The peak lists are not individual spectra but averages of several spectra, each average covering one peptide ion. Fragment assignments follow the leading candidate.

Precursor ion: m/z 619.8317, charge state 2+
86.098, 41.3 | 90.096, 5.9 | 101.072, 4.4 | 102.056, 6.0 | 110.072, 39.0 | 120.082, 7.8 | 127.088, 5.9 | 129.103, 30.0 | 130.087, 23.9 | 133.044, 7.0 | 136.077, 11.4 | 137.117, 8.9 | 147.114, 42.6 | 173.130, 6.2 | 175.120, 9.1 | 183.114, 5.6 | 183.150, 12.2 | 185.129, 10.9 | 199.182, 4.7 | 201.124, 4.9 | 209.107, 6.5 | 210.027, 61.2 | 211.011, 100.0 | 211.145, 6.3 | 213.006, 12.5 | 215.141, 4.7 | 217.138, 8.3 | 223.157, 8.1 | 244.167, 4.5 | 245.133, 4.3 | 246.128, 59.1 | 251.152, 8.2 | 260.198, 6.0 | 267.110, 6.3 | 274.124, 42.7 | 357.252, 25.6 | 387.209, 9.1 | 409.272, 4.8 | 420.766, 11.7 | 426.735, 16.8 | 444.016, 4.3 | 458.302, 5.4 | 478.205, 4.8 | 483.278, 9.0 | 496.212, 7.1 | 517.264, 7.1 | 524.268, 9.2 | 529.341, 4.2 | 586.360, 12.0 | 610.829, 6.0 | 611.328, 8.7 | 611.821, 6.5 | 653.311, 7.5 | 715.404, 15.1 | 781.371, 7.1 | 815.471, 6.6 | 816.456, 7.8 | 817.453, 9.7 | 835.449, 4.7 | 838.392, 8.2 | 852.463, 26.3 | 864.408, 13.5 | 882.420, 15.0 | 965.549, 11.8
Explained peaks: y1 +K = 147.114, y2 +I = 260.198, y3 +P = 357.252, y4 +T = 458.302, y5 +A = 529.341, y6 +G = 586.360, y7 +E = 715.404, y8 +H = 852.463, y8++ = 426.735, y9 +I = 965.549, y9++ = 483.278, b2 +C(+57.02)L = 274.124, b3 +I = 387.209, b4 +H = 524.268, b5 +E = 653.311, b7 +GA = 781.371, b8 +T = 882.420, y1-H2O = 129.103, y1-NH3 = 130.087, b8-H2O = 864.408, a1 = 133.044, a2 = 246.128, precursor-H2O++ = 610.829, precursor-NH3++ = 611.328, int(PI-CO) = 183.150, int(PI) = 211.145, int(IH-CO) = 223.157, int(IH) = 251.152, int(HE) = 267.110, Imm-L/I = 86.098, Imm-E = 102.056, Imm-H = 110.072, precursor-NH3++ isotope = 611.821
Candidate: C(+57.02)LIHEGATPIK (99%)
Modifications: carbamidomethylation on C1 | Formula: C54H91N15O16S | Calculated monoisotopic mass: 1237.6489 Da | Share of listed intensity explained: 60%

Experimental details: Biological source: Mus musculus. The data were collected using HCD fragmentation.